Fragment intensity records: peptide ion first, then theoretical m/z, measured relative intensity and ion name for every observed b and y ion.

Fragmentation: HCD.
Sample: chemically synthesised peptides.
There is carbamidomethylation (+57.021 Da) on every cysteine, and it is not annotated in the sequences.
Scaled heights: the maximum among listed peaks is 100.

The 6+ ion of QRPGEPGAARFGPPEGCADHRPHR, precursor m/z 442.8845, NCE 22
351.699 100 y5++
553.257 97 y9++
568.284 91 b5
409.212 49 y6++
444.731 45 y7++
284.646 44 b5++
408.879 40 b12+++
666.305 39 y11++
663.319 27 y18+++
369.174 26 y9+++
612.815 23 b12++
524.746 19 y8++
617.778 16 y10++
444.539 16 y11+++
439.241 15 b4
620.633 12 y16+++
397.201 10 b8++
644.312 9 y17+++
175.119 8 y1
476.890 6 y12+++
350.167 6 y8+++
510.770 5 b10++
695.670 5 y19+++
441.230 5 b13+++
234.802 4 y5+++

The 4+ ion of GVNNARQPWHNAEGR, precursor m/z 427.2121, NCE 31
517.250 100 y13+++
546.263 71 y5
683.322 44 y6
342.165 26 y6++
432.220 26 y4
157.097 21 b2
232.140 20 y2
661.329 16 y11++
175.119 13 y1
479.236 13 y12+++
483.731 12 y8++
718.351 10 y12++
361.183 8 y3
625.810 6 y10++
869.401 6 y7
441.222 5 y11+++
966.454 3 y8
417.543 2 y10+++
435.204 2 y7++
181.095 2 y3++
492.236 1 b13+++
740.380 1 b7

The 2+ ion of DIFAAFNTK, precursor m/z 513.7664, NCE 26
798.414 100 y7
651.346 55 y6
580.309 48 y5
229.118 43 b2
399.711 22 y7++
509.272 16 y4
376.187 13 b3
362.203 7 y3
447.224 5 b4
248.160 3 y2
518.261 2 b5
147.113 1 y1
326.177 1 y6++
456.253 1 y8++
665.329 1 b6
255.140 1 y4++
290.658 1 y5++

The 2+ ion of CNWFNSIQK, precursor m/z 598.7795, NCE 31
736.399 100 y6
275.081 89 b2
922.478 82 y7
589.330 71 y5
147.113 53 y1
275.171 33 y2
461.160 32 b3
475.287 27 y4
1036.521 23 y8
388.255 6 y3

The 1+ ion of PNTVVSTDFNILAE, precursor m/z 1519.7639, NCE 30
412.219 100 b4
511.287 95 b5
313.151 77 b3
1075.505 61 b10
814.394 58 b8
1188.589 49 b11
961.463 32 b9
212.103 31 b2
598.320 23 b6
1301.674 10 b12
1372.711 8 b13